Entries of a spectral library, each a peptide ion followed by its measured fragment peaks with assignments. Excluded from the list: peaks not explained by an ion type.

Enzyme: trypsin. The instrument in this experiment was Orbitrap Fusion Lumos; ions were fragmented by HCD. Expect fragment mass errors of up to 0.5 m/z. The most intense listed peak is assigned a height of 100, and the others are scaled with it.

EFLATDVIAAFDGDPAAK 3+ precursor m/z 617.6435
231.17 10 b4++
249.16 17 a2
277.15 14 b2
372.21 17 b3-H2O
386.28 100 y4
387.27 29 y4 isotope
443.28 17 b4-H2O
445.29 9 b8++
544.37 11 b5-H2O
558.32 49 y6
559.33 14 y6 isotope
659.36 19 b6-H2O
673.35 76 y7
674.30 31 y7 isotope
677.34 20 b6
678.31 10 b6 isotope
748.45 22 a7
758.40 27 b7-H2O
759.40 9 b7-H2O isotope
776.40 46 b7
777.40 14 b7 isotope
820.42 77 y8
821.41 34 y8 isotope
861.53 10 y17++ or a8
891.48 52 y9
892.46 22 y9 isotope
962.51 52 y10
963.50 24 y10 isotope
1075.62 11 y11
Match confidence: confident, 99%

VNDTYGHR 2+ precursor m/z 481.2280
175.08 20 y1
197.05 12 b2-NH3
214.08 14 b2
312.23 13 y2
317.27 9 y5++
329.21 8 b3
369.25 43 y3
370.23 11 y3 isotope
374.74 18 y6++
431.75 42 y7++
532.27 56 y4
533.24 22 y4 isotope
633.35 55 y5
634.30 30 y5 isotope
731.33 9 y6-NH3
748.42 100 y6
749.38 43 y6 isotope
845.40 13 y7-NH3
862.46 82 y7
863.47 47 y7 isotope
Match confidence: confident, 99%

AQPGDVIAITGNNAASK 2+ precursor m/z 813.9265
183.06 17 b2-NH3
200.11 21 b2
472.29 9 y5-H2O
490.27 6 y5
568.26 8 b6
604.29 6 y6
661.39 32 y7
662.34 7 y7 isotope
714.64 43 y15++
762.42 73 y8
763.39 21 y8 isotope
769.63 8 y16-H2O++
875.53 44 y9
876.51 13 y9 isotope
929.42 6 y10-NH3
946.58 100 y10
947.57 38 y10 isotope
1059.62 50 y11
1060.59 22 y11 isotope
1158.67 11 y12
1159.72 6 y12 isotope
1330.74 10 y14
1410.75 6 y15-NH3
1427.86 46 y15
1428.82 37 y15 isotope
Match confidence: confident, 99%